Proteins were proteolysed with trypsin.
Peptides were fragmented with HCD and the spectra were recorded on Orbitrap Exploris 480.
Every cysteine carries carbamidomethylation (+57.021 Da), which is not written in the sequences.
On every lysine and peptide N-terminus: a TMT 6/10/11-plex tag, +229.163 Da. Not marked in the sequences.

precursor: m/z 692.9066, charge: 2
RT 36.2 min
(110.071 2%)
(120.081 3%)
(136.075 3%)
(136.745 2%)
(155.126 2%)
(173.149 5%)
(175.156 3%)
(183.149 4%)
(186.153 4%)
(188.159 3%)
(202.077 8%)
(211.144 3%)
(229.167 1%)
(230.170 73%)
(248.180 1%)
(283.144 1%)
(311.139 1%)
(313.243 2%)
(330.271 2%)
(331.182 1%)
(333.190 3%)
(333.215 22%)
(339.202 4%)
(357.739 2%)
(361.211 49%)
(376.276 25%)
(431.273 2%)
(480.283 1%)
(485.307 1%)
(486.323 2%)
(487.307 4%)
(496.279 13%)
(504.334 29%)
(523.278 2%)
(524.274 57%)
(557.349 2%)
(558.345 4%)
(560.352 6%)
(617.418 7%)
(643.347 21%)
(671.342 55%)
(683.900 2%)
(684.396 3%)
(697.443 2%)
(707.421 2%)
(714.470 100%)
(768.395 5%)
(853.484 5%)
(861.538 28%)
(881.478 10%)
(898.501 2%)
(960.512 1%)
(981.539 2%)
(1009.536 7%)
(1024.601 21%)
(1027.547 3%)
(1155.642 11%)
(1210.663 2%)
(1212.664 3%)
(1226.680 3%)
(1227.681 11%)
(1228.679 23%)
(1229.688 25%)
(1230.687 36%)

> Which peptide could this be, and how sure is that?
MYFPIQK
Assignment confidence: secure

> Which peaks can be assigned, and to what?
{"F immonium": 120.081, "Y immonium": 136.075, "internal PI-CO": 183.149, "internal PI": 211.144, "whole tag": 230.170, "internal YF-CO": 283.144, "internal YF": 311.139, "a1": 333.215, "internal PIQ": 339.202, "y4++": 357.739, "b1": 361.211, "y1": 376.276, "y5++": 431.273, "y2-H2O": 486.323, "y2-NH3": 487.307, "a2": 496.279, "y2": 504.334, "b2": 524.274, "y3": 617.418, "a3": 643.347, "b3": 671.342, "precursor-H2O++": 683.900, "precursor-NH3++": 684.396, "y4-NH3": 697.443, "y4": 714.470, "b4": 768.395, "a5": 853.484, "y5": 861.538, "b5": 881.478, "a6": 981.539, "b6": 1009.536, "y6": 1024.601}

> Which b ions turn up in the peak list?
b1, b2, b3, b4, b5 and b6.